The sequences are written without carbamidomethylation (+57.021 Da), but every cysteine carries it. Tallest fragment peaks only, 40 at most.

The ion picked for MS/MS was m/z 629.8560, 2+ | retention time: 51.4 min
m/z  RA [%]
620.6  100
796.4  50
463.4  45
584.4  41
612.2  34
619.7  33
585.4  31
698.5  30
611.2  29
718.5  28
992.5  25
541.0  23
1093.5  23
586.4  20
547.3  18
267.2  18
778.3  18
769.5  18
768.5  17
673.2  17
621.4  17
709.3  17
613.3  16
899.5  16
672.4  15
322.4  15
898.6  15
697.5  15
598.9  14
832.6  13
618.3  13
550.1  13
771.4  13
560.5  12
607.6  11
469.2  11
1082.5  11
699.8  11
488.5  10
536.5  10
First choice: LLTVNPASPVTF (99%)
Modifications: none; Chemical formula: C59H95N13O17; Calculated mass: 1257.6969 Da; Error: +0.4 ppm; Matched intensity: 41%; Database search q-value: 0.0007; Neutral mass: 1257.697 Da
Labelled peaks:
- p-18(2+), 620.6
- b8, 796.4
- y4, 463.4
- y7, 718.5
- b10, 992.5
- b5, 541.0
- b11, 1093.5
- y2, 267.2
- b8-18, 778.3
- b7, 709.3
- y5, 550.1

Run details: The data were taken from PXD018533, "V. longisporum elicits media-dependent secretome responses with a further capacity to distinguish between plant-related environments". The sample under study is from Verticillium longisporum. Supernatant proteins precipitated with TCA/acetone, separated by 12% SDS-PAGE, lanes cut into ten slices, in-gel trypsin digestion; C18 PepMap nano-LC with LTQ Velos Pro MS/MS; Proteome Discoverer Sequest/Mascot search, spectral counting. Conditions of this sample: strain: Vl43; material: culture supernatant (exoproteome); medium: simulated xylem medium; time: 4 days in test medium after 4 days pre-culture. Protease used: trypsin. Spectra were acquired by CID fragmentation; the instrument was LTQ Orbitrap Velos. Fragment m/z values are accurate only to about 0.5.